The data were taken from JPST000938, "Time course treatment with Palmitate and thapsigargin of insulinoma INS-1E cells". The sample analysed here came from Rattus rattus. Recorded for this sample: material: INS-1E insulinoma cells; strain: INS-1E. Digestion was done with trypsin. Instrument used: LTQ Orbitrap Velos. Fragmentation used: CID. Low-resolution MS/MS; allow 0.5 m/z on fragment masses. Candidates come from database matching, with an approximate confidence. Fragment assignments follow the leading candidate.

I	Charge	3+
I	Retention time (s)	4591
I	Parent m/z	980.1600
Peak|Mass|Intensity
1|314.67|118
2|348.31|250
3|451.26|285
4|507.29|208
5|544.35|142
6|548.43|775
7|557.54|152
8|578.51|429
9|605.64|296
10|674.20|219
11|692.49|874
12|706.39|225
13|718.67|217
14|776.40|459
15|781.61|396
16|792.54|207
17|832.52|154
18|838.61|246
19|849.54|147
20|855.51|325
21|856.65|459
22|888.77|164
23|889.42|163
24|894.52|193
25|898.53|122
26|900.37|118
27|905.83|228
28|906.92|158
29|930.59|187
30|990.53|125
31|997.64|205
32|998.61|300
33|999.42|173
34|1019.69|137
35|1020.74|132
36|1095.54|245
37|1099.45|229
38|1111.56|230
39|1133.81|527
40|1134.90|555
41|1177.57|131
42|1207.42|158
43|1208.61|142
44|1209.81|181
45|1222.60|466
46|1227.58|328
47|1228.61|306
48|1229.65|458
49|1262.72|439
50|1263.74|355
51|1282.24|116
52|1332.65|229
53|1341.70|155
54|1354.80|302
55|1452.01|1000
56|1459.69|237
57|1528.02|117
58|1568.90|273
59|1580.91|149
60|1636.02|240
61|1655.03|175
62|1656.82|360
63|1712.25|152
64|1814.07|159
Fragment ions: 451.26 [y1 +K[+304.2054]]; 548.43 [y2 +P]; 692.49 [y4 +SG]; 855.51 [y5 +Y]; 1228.61 [y8 +EDE]; 1341.70 [y9 +I]; 792.54 [b5]; 1133.81 [b8 +LDI]; 1262.72 [b9 +E]; 894.52 [y13-H2O²⁺]; 1263.74 [b9 iso1]
Rank 1: [+304.2054]-SVVDSLDIESM[+15.9949]TIEDEYSGPK[+304.2054]
Certainty: 0.99
Modifications: an iTRAQ 8-plex tag on the N-terminus, oxidation on M11 and an iTRAQ 8-plex tag on K21; Monoisotopic mass: 2937.4626 Da; Precursor error: -1.5 ppm; Bonds covered: 9 of 20; Observed mass: 2937.458 Da